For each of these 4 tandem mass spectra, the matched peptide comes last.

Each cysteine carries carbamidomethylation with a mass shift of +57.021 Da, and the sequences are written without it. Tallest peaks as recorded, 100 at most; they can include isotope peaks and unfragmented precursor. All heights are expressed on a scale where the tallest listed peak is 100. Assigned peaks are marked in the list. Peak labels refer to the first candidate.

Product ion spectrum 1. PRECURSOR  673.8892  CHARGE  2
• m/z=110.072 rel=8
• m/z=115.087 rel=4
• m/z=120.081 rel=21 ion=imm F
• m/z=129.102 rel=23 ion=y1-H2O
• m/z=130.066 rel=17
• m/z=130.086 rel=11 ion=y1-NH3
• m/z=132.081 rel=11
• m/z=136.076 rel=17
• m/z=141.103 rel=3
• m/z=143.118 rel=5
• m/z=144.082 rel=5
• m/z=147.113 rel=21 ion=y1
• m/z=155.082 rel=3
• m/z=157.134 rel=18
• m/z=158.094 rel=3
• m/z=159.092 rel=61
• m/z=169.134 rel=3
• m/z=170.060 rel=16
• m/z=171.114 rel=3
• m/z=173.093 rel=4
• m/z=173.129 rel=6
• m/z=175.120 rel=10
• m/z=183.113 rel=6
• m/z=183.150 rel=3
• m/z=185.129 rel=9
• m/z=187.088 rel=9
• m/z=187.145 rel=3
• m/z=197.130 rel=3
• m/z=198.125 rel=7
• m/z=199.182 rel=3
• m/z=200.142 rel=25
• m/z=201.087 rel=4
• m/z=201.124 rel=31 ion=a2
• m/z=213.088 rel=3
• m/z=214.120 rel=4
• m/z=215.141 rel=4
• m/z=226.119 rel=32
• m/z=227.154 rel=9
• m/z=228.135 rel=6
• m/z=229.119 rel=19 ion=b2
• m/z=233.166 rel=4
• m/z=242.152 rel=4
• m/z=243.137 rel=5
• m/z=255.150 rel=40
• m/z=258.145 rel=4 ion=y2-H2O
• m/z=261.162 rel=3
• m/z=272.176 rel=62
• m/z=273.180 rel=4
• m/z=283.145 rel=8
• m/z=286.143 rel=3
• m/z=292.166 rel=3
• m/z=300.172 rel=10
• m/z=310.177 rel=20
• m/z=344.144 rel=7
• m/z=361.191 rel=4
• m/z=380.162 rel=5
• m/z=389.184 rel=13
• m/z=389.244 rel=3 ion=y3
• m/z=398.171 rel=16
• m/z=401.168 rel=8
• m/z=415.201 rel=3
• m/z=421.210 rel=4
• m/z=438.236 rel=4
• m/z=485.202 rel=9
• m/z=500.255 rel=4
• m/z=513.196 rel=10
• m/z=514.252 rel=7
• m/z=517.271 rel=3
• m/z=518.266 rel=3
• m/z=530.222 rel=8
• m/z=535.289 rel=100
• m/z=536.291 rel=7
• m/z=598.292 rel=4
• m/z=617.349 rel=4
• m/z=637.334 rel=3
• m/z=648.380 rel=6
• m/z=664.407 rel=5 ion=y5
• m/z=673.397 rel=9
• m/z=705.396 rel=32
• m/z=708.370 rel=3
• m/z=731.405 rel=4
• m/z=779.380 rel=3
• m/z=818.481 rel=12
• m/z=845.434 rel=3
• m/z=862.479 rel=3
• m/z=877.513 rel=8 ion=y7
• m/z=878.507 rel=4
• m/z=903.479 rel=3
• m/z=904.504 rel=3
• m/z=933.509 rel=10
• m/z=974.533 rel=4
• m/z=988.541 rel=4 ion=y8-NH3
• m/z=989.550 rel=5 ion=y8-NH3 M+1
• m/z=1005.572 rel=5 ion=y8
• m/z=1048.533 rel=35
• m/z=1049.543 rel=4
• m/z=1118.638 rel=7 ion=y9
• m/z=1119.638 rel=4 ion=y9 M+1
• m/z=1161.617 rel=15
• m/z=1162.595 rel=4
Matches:
- DILQNVFKLEK, 90%
Elemental formula: C62H103N15O18
Observed mass: 1345.764 Da

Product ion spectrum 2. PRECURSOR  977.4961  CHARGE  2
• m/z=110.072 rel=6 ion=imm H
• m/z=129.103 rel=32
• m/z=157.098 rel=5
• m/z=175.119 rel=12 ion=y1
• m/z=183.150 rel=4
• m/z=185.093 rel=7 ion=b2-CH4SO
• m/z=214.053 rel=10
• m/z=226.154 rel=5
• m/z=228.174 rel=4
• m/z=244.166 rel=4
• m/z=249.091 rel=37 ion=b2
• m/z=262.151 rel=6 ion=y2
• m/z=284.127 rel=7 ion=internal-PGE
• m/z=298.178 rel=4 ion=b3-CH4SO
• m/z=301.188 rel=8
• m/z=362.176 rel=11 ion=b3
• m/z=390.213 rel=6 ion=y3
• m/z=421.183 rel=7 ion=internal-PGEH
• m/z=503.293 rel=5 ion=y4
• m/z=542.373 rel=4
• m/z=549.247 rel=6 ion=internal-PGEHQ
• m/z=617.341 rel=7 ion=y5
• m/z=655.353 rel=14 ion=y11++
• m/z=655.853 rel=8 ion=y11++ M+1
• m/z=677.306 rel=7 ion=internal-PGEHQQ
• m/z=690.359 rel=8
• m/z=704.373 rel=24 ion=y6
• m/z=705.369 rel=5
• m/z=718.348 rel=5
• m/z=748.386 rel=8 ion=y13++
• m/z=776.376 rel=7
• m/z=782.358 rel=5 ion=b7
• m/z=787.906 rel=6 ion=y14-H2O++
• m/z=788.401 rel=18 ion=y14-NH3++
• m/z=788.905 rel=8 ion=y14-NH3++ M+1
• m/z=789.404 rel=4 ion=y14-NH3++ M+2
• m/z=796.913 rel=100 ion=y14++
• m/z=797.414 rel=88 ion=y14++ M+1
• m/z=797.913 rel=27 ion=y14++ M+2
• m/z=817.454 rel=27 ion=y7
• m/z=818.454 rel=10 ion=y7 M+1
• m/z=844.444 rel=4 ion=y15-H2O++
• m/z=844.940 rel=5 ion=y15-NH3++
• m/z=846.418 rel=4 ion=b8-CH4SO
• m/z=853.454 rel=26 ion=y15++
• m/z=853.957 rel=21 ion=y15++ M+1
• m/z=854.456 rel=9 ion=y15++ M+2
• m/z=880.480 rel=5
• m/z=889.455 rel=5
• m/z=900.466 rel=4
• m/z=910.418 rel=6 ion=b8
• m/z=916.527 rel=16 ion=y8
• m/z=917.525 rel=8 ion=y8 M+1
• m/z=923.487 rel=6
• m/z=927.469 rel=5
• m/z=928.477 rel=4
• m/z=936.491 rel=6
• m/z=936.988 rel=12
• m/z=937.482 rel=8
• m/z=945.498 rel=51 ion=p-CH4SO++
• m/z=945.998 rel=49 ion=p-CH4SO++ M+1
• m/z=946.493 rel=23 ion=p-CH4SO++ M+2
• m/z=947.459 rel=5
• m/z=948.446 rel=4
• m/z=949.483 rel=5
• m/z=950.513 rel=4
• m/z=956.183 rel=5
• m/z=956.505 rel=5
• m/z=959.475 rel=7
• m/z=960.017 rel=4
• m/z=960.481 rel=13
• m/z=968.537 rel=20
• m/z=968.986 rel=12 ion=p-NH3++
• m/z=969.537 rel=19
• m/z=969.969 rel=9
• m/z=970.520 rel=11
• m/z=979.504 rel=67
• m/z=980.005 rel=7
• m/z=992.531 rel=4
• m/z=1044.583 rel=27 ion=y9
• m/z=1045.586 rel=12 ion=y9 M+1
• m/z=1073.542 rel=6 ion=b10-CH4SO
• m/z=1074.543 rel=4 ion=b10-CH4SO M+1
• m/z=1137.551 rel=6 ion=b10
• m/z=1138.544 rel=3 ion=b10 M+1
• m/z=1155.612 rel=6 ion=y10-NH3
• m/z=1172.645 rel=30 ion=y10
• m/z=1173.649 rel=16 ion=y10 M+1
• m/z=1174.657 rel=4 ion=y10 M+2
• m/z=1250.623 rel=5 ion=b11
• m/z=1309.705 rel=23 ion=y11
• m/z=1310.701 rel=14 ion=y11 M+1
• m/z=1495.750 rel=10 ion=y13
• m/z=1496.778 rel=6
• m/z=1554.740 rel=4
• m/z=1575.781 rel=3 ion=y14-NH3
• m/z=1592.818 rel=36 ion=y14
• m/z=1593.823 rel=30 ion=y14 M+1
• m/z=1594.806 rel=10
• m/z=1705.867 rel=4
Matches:
- TM[Oxidation]LPGEHQQVLSNLQSR, 99%
Elemental formula: C81H136N26O28S
Observed mass: 1952.978 Da

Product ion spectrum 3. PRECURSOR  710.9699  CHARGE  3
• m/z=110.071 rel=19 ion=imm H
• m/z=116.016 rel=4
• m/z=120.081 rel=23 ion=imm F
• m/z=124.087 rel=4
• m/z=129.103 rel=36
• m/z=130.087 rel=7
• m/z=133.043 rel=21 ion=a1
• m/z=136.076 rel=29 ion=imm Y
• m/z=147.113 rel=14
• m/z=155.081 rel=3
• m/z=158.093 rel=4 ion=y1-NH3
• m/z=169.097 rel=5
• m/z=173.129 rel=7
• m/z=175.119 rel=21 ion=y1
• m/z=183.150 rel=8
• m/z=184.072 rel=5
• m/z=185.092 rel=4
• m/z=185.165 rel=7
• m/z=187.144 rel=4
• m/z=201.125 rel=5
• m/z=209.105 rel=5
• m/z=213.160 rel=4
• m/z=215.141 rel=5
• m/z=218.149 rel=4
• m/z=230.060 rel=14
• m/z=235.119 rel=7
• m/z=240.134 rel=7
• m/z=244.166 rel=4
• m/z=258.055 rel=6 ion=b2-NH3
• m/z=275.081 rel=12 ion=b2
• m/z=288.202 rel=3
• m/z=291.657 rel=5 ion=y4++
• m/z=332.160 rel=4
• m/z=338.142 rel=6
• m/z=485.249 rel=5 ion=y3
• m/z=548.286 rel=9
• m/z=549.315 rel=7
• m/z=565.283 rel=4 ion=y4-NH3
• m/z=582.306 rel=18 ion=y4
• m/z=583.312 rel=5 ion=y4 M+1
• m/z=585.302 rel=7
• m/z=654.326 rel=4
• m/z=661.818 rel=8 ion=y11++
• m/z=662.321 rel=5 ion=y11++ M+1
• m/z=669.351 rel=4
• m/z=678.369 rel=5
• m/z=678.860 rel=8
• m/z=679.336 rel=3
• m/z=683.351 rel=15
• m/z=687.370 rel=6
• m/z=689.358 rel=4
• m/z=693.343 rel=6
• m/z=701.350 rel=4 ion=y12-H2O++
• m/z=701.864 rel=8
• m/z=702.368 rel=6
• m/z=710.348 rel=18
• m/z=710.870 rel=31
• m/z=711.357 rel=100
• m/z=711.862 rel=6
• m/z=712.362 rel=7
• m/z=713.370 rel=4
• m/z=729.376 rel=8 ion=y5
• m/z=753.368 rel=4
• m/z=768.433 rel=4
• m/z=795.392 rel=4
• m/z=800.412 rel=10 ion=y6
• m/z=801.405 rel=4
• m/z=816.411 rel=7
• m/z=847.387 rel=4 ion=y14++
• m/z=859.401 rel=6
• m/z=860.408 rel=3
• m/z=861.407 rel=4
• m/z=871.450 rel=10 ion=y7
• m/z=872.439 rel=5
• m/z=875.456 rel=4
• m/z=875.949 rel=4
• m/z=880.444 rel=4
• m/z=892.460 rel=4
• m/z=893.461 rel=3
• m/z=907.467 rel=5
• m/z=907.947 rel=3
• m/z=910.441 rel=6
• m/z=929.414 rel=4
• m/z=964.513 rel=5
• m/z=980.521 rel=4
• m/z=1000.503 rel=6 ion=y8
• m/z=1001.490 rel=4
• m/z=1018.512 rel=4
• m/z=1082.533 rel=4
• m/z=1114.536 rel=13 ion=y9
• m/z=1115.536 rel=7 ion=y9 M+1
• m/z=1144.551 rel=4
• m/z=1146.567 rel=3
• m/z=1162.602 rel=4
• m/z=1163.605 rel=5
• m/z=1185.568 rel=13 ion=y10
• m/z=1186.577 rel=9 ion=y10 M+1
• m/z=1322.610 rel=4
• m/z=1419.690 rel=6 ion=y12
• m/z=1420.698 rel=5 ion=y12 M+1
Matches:
- CNYNCPHANEAAFPFYR, 99%
Elemental formula: C94H127N27O27S2
Observed mass: 2129.888 Da

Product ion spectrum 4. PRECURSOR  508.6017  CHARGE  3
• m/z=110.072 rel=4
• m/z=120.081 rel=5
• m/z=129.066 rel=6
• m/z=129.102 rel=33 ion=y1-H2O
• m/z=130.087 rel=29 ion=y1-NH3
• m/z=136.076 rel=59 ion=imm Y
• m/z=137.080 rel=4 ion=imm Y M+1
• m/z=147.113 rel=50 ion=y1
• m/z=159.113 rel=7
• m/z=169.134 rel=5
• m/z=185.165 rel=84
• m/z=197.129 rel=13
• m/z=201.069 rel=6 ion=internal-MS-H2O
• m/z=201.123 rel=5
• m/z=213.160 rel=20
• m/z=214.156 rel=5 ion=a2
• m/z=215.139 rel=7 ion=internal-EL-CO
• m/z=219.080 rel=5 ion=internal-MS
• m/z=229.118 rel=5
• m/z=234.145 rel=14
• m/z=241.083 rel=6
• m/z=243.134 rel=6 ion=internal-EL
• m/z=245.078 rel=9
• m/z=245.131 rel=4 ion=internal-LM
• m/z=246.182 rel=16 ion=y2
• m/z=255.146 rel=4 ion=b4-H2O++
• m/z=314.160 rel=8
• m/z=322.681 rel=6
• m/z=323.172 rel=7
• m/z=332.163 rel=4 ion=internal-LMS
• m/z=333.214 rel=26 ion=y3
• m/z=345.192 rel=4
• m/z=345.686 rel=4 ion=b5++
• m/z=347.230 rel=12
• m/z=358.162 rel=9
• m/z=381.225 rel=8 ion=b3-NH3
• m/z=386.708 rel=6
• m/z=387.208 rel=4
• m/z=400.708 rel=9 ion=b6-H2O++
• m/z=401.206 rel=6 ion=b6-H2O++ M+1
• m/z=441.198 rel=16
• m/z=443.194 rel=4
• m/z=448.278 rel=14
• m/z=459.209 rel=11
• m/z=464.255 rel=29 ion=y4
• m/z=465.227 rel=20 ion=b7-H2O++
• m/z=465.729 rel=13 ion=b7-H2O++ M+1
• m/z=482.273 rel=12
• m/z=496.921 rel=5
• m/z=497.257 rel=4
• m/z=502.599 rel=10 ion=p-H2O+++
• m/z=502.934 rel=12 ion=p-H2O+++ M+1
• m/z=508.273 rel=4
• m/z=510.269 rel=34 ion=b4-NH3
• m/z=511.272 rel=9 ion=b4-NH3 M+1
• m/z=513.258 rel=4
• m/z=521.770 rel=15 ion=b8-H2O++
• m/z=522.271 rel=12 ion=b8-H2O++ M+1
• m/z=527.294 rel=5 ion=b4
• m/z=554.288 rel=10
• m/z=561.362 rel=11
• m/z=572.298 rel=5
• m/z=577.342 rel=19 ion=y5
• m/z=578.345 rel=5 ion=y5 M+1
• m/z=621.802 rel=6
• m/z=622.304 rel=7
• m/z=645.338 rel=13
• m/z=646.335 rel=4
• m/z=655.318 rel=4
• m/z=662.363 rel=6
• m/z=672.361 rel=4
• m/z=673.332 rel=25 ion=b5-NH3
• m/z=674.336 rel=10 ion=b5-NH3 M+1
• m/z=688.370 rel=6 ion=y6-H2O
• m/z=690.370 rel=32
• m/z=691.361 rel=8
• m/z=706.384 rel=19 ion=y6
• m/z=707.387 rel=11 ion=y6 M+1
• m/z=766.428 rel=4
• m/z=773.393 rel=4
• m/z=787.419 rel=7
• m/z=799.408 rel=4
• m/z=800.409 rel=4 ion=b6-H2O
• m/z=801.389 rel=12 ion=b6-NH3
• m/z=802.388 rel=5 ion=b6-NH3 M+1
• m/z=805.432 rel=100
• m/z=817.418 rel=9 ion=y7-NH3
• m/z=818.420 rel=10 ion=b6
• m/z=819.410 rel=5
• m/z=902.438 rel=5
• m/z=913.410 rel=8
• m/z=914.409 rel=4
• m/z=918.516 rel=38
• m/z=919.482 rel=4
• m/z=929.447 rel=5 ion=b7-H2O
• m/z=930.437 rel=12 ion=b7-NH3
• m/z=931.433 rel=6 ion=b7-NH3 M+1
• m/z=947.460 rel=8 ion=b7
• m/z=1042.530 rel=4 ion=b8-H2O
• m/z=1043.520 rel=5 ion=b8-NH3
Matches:
- QLREYQELMSVK, 99%
Elemental formula: C66H110N18O21S
Observed mass: 1522.783 Da

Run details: In terms of species, the sample is from Homo sapiens. The study asks how the expression level of the dominant keratin 14 R125P mutation, which causes epidermolysis bullosa simplex, reshapes the adhesome and matrisome. Integrin adhesion complexes were isolated from isogenic human keratinocyte lines expressing defined ratios of wild-type and mutant K14 and quantified by label-free spectral-count proteomics. Peptides were produced with trypsin as the protease. The instrument was Q Exactive HF.